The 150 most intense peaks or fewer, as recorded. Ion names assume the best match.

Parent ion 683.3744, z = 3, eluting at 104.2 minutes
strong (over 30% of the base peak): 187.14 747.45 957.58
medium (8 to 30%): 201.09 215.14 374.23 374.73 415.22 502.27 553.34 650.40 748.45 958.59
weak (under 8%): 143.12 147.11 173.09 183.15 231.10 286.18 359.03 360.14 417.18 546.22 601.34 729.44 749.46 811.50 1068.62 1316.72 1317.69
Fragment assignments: {"147.11": "y1", "553.34": "y5", "650.40": "y6", "747.45": "y7", "374.23": "y7++", "957.58": "y9", "1316.72": "y12", "215.14": "b2", "286.18": "b3", "415.22": "b4", "1068.62": "y10-H2O", "187.14": "a2", "173.09": "AE-CO internal", "201.09": "AE internal", "231.10": "TE internal", "360.14": "TEE internal", "502.27": "PPHVA internal", "601.34": "PPHVAV internal", "374.73": "y7++ isotope", "748.45": "y7 isotope", "749.46": "y7 2nd isotope", "958.59": "y9 isotope"}
ID: TLAEIGFTEEPIPPHVAVK, 0.99
Modified residues: none | Elemental formula: C95H150N22O28 | Monoisotopic mass: 2047.0990 Da | Precursor error: +1.2 ppm | Intensity explained: 93% | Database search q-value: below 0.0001 | Protein match: Carbamoyl phosphate synthase arginine-specific large chain, chloroplastic (CHLRE_08g358580v5, A0A2K3DGA4) | Residues: 965-983 | Neutral mass: 2047.101 Da | Order taken from the database: T1-L2, I5-F7, T8-E10, P11-I12, H15-V18

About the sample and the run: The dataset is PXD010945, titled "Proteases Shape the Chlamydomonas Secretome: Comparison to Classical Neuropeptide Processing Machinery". Material from Chlamydomonas reinhardtii was analysed. The protein sample was treated with trypsin for digestion. Instrument: Orbitrap Fusion.